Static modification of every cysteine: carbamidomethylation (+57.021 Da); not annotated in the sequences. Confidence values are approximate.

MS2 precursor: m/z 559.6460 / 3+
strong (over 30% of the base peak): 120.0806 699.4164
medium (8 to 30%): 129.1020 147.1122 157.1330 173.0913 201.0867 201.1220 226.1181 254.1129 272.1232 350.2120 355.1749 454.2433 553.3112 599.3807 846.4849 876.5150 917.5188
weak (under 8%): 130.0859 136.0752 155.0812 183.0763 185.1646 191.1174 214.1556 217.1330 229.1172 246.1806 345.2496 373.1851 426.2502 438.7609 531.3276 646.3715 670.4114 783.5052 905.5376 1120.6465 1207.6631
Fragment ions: y1 +K (147.11), y7 (876.52), y7²⁺ (438.76), y10 +SPF (1207.66), b2 +VE (229.12), y1-H2O (129.10), y1-NH3 (130.09), a2 (201.12), immonium F (120.08), immonium Y (136.08)
Assignment: VEQISPFPYDLIKK (90%)
Formula: C80H125N17O22 | Monoisotopic mass: 1675.9185 Da | Explained intensity: 35% | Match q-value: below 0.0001 | Neutral mass: 1675.916 Da | Order not shown by the fragments: V1-E2, Q3-I4, S5-F7, P8-K13

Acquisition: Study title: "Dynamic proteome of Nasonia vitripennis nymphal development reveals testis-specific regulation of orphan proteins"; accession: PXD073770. Species of origin: Nasonia vitripennis. Proteomic profiling of heads, legs and testes of Nasonia vitripennis males across four successive pupal stages (white, red-eyed white, bicolor, black nymph), with a focus on testis differentiation. Each tissue and stage was sampled as three independent pools of 64 wasps. Proteins were digested with trypsin. Acquisition was done on Q Exactive HF.